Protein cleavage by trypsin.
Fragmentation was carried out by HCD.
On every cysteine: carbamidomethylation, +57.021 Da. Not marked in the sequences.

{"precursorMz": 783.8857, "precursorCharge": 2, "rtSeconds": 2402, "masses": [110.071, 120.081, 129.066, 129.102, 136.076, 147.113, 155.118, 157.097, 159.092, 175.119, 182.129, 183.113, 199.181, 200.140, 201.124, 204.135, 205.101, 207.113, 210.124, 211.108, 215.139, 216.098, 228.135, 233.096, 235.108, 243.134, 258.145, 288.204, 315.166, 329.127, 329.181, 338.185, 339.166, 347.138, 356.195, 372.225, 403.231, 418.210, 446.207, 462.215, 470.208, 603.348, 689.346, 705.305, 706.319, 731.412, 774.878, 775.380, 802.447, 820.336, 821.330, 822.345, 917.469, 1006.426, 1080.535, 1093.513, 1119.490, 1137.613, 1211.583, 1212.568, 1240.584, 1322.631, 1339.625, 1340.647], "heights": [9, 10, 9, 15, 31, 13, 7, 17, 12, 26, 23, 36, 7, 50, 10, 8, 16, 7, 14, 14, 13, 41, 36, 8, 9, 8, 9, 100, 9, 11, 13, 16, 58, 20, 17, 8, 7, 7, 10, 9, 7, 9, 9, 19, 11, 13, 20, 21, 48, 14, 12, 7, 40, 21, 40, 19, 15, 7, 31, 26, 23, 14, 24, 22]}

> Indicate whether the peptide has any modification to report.
The answer is no.

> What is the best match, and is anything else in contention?
QVQMYDAQTVDLR
P(correct): 0.99
Other contenders: -

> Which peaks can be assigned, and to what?
y2 (288.204), b3-NH3 (339.166), a2 (200.140), y7 (802.447), y8 (917.469), y9 (1080.535), b2 (228.135), internal TV-H2O (183.113), y10 (1211.583), imm(Y) (136.076), y1 (175.119), y11 (1339.625), precursor-NH3++ (775.380), precursor-H2O++ (774.878), b3 (356.195), b3-H2O (338.185), b2-NH3 (211.108), b2-H2O (210.124), y6 (731.412), internal QTV (329.181), internal TV (201.124), y5 (603.348), y3 (403.231), b4-NH3 (470.208)
Apparently also in the isolation window: MSQVLWDGGEDAEK, charge 2, m/z 782.86; its peaks: y1 (147.113), b3 (347.138), b4 (446.207), y7 (705.305), y8 (820.336)